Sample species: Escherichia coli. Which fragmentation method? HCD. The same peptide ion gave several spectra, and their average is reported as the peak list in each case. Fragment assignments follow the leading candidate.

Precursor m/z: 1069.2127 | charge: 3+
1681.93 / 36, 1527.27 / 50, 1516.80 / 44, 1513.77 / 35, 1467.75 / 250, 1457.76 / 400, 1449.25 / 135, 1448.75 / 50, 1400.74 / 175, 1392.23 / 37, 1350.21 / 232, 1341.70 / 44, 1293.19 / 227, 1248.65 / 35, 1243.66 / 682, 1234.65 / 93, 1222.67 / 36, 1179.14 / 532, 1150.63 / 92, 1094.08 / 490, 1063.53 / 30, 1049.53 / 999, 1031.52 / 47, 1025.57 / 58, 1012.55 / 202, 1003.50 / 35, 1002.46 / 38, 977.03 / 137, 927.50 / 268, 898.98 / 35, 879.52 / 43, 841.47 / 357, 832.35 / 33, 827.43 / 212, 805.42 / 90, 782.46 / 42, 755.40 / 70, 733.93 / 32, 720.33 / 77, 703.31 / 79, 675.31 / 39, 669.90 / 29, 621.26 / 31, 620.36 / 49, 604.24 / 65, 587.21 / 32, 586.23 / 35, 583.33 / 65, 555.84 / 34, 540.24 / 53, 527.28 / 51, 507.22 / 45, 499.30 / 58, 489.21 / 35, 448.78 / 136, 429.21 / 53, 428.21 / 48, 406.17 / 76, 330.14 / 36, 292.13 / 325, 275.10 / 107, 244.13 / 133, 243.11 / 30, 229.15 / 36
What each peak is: y9++ 448.78, y10++ 499.30, y11++ 555.84, y12++ 620.36, y13++ 669.90, y15++ 733.93, y17 1681.93, y17++ 841.47, y18++ 898.98, y19++ 927.50, y20++ 977.03, y21++ 1012.55, y22++ 1094.08, y23++ 1150.63, y24++ 1179.14, y25++ 1243.66, y26++ 1293.19, y27++ 1350.21, y28++ 1400.74, y29++ 1457.76, b2 292.13, b3 406.17, b4 507.22, b5 621.26, b6 720.33, y8-NH3 782.46, y9-NH3 879.52, y25-H2O++ 1234.65, y27-NH3++ 1341.70, y28-NH3++ 1392.23, y29-H2O++ 1448.75, y29-NH3++ 1449.25, b2-NH3 275.10, b4-H2O 489.21, b5-NH3 604.24, b6-NH3 703.31, b7-NH3 832.35, b9-NH3 1002.46, internal QN 243.11, internal NTN 330.14, internal NTNV 429.21
Leading candidate: YQNTNVEGIYAVGDNTGAVELTPVAVAAGRR 99%
Modifications: none
Elemental formula: C138H221N41O47
Calculated monoisotopic mass: 3204.6164 Da
Explained intensity: 70%
Cleavages seen: 19 of 30
Stretches of unproven order: Y1-Q2, N15-T16, G17-A18, P23-R31